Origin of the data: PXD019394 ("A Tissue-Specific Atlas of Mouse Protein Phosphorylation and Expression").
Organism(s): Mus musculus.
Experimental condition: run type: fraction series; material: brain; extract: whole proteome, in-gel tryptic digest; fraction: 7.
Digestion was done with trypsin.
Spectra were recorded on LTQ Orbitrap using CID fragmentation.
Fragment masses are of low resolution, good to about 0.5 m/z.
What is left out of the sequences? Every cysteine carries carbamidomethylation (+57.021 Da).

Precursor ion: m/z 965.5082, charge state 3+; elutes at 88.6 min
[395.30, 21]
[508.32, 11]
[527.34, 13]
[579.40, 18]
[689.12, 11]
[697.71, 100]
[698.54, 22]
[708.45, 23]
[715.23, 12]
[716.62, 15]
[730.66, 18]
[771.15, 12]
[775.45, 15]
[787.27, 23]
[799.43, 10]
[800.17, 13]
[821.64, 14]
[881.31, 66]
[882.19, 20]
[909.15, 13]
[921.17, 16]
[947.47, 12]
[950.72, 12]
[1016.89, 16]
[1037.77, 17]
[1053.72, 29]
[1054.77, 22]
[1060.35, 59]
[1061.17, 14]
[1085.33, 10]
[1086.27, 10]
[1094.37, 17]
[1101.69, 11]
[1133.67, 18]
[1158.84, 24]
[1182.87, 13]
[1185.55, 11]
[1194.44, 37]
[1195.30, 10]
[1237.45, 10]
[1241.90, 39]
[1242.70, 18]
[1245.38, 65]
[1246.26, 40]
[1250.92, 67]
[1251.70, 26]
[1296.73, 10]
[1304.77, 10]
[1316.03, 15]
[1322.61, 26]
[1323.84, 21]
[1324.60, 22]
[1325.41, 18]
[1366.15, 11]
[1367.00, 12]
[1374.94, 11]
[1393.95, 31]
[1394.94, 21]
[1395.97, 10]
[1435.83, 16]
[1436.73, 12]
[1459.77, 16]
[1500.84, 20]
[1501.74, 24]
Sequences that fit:
- SVAFPCISTGIYGFPN(+0.98)EPAAVIALGTIK (confidence 65%)
- SVAFPCISTGIYGFPNEPAAVIALGTIK with an M+1 precursor (confidence 10%)
A deamidated peptide is hard to tell from a heavier isotope of the unmodified one.
Peaks accounted for (top candidate): y14++ (697.71); b7 (775.45); b15++ (799.43); y16++ (800.17); y17++ (881.31); y11 (1053.72); y11 13C (1054.77); y21++ (1060.35); b11 (1133.67); y12 or b23++ (1182.87); y24++ (1245.38); b12 (1296.73); b27++ (1374.94); b14 (1500.84); b14 13C (1501.74)